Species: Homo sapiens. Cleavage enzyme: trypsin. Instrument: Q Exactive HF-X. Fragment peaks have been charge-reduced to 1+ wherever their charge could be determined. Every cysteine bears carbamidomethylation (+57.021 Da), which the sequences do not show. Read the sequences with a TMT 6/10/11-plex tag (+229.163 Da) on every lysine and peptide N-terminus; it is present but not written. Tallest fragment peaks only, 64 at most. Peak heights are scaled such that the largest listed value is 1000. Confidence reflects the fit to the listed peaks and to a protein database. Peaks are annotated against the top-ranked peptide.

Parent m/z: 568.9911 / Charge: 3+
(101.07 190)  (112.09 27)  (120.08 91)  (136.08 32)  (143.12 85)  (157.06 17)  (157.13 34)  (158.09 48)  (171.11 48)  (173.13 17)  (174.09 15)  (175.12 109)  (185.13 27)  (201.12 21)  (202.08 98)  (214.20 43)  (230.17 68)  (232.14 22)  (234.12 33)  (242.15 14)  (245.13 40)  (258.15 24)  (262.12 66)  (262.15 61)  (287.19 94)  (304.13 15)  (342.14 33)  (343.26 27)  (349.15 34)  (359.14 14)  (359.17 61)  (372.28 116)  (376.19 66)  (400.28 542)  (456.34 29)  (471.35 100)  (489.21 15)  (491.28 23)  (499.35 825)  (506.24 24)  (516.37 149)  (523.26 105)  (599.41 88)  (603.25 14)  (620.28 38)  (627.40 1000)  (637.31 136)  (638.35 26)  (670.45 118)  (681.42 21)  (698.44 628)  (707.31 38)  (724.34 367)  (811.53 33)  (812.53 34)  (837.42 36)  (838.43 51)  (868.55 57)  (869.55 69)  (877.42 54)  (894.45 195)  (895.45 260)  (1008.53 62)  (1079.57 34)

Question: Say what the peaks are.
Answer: 175.12 y1 +R; 262.15 y2 +S; 376.19 y3 +N; 523.26 y4 +F; 637.31 y5 +N; 724.34 y6 +S; 837.42 y7 +L; 894.45 y8 +G; 287.19 b1 +G; 400.28 b2 +L; 499.35 b3 +V; 627.40 b4 +Q; 698.44 b5 +A; 811.53 b6 +L; 868.55 b7 +G; 158.09 y1-NH3; 245.13 y2-NH3; 359.17 y3-NH3; 506.24 y4-NH3; 620.28 y5-NH3; 707.31 y6-NH3; 877.42 y8-NH3; 681.42 b5-NH3; 372.28 a2; 471.35 a3; 599.41 a4; 670.45 a5; 143.12 int LG-CO; 157.13 int AL-CO; 171.11 int LG; 173.13 int LS-CO; 174.09 int SN-CO; 185.13 int AL; 201.12 int LS; 202.08 int SN; 234.12 int NF-CO; 242.15 int ALG; 258.15 int GLS; 262.12 int NF; 349.15 int SNF; 101.07 immonium Q; 112.09 immonium R-NH3; 120.08 immonium F; 230.17 whole tag; 812.53 b6 M+1

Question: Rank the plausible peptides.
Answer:
- GLVQALGLSNFNSR (confidence 99%)

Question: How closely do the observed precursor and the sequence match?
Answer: That is an error of -0.4 ppm, since the calculated m/z is 568.9913.

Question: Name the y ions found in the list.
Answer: y1, y2, y3, y4, y5, y6, y7 and y8.

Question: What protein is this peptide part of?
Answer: Aldo-keto reductase family 1 member A1 (AKR1A1, P14550), residues 154 to 167.

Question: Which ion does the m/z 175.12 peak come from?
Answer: m/z 175.12 is assigned as y1, that is, the last residue (R), charge 1+.